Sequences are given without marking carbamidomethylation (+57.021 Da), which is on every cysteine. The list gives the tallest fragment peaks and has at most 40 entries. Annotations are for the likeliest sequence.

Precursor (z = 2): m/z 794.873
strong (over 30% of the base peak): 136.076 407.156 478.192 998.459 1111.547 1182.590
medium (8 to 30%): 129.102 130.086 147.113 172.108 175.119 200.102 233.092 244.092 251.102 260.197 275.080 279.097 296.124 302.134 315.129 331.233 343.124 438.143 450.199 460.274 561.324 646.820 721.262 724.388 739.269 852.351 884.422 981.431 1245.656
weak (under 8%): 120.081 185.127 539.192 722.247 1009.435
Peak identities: nothing assigned
Rank 1: unidentified
Precursor neutral mass: 1587.731 Da

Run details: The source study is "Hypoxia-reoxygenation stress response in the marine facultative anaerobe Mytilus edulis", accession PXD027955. Taxonomy: Mytilus edulis. The sample: material: digestive gland mitochondria; extract: phosphoprotein enrichment; treatment: hypoxia-reoxygenation (10 min anoxia, 15 min reoxygenation). Proteins were cut into peptides with trypsin. Data were collected on Q Exactive.